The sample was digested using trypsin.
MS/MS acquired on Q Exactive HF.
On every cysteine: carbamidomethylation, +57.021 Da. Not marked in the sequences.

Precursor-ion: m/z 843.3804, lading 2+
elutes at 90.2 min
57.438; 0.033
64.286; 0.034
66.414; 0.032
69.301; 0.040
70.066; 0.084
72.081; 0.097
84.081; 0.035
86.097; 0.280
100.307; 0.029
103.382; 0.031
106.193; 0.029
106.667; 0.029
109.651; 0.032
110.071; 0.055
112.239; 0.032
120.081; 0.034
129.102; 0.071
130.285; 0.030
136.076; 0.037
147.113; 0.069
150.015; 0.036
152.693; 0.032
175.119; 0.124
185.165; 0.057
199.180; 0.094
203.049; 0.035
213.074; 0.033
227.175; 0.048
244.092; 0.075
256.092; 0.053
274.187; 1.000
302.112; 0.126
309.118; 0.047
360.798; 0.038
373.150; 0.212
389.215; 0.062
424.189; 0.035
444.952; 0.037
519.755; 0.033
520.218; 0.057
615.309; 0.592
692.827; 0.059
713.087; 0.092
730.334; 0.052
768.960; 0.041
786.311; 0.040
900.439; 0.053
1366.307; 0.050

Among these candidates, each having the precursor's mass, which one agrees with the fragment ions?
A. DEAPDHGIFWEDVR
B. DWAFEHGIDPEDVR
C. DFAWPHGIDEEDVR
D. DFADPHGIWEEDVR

B

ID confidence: high, 99%
Peak annotations: immonium P = 70.066, immonium V = 72.081, immonium L/I = 86.097, immonium H = 110.071, immonium F = 120.081, y1 = 175.119, y2 = 274.187, b2 = 302.112, b3 = 373.150, y3 = 389.215, b4 = 520.218, y5 = 615.309, y12²⁺ = 692.827, y6 = 730.334, y8 = 900.439